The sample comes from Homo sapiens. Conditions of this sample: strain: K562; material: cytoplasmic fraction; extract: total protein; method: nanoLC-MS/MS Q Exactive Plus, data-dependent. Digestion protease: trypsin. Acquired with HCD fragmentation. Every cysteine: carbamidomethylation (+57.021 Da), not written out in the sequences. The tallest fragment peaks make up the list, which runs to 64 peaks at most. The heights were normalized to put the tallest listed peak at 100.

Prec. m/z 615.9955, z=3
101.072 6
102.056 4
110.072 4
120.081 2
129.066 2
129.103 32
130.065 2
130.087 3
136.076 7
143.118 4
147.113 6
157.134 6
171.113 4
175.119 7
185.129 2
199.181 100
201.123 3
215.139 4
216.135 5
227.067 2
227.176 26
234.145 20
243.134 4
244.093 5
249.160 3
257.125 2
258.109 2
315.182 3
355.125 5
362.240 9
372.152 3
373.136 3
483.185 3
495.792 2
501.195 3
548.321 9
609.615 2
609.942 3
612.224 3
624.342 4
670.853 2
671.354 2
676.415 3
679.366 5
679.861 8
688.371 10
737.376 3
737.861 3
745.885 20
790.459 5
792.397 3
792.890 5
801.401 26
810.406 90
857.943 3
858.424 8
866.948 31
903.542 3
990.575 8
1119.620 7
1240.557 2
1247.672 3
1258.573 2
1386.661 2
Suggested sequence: IIEDQQESLNKWKSK
Probability: 99%
Also possible: none found
PTMs: none | Formula: C81H132N22O27 | Matched intensity: 84% | Stretches of unproven order: none
Peak labels: {"a(2)": 199.181, "y(13)^2+": 810.406, "y(1)-H2O": 129.103, "y(14)^2+": 866.948, "b(2)": 227.176, "y(13)-H2O^2+": 801.401, "y(12)^2+": 745.885, "y(2)": 234.145, "y(11)^2+": 688.371, "y(3)": 362.240, "y(4)": 548.321, "y(8)": 990.575, "y(11)-NH3^2+": 679.861, "y(9)": 1119.620, "y(1)": 147.113, "immonium Q": 101.072, "y(11)-H2O^2+": 679.366, "y(6)": 790.459, "internal-DQ": 244.093, "internal-EDQ-H2O": 355.125, "y(2)-H2O": 216.135, "internal-IE-CO": 215.139, "internal-IE": 243.134, "y(10)^2+": 624.342, "immonium E": 102.056, "internal-EDQQ": 501.195, "y(5)": 676.415, "y(1)-NH3": 130.087, "y(12)-NH3^2+": 737.376, "y(14)-H2O^2+": 857.943, "y(10)": 1247.672, "internal-DQQ": 372.152, "internal-SL": 201.123, "internal-KW": 315.182, "y(7)": 903.542, "internal-EDQ": 373.136, "internal-QE": 258.109, "y(8)^2+": 495.792, "internal-QQ": 257.125}